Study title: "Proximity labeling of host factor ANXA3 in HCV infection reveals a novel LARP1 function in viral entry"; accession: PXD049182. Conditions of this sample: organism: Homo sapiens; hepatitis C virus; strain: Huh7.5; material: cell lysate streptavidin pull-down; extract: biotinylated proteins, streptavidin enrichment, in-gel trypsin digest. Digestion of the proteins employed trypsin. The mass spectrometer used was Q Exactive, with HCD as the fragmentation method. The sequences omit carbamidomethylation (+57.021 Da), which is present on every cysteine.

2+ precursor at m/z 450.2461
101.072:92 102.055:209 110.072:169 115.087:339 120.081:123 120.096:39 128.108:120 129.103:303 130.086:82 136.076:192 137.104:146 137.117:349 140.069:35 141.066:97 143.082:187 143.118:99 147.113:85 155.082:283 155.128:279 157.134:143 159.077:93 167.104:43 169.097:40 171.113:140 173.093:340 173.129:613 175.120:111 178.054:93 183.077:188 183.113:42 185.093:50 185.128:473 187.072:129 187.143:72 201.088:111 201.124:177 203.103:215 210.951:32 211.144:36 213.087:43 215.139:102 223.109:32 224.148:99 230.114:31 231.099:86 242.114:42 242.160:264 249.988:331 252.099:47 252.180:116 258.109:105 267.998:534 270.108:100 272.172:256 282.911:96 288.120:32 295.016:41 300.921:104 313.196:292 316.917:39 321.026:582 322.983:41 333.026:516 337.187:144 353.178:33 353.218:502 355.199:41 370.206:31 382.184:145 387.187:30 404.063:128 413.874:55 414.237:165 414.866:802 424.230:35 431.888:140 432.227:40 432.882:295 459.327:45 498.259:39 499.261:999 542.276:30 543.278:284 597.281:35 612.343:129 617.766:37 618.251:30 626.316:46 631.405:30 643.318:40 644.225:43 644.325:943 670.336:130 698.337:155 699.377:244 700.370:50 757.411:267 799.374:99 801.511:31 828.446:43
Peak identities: y1 = 185.128; y3 = 414.237; y4 = 543.278; y5 = 644.325; y6 = 757.411; y7 = 828.446; b2 = 143.082; y5-H2O = 626.316; y6-H2O^2+ = 370.206; b7-NH3 = 698.337; a2 = 115.087; Imm-Q = 101.072; Imm-E = 102.055
Assignment: AAITETQR[+10.0083] - secure, 99%
Elemental formula: C30[13C]6H64N8[15N]4O14; Calculated monoisotopic mass: 898.4748 Da; Precursor mass error: +3.2 ppm; Matched intensity: 19%; Bonds covered: 6 of 7; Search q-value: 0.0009; Source protein: EH domain-binding protein 1 (EHBP1, Q8NDI1); Precursor neutral mass: 898.478 Da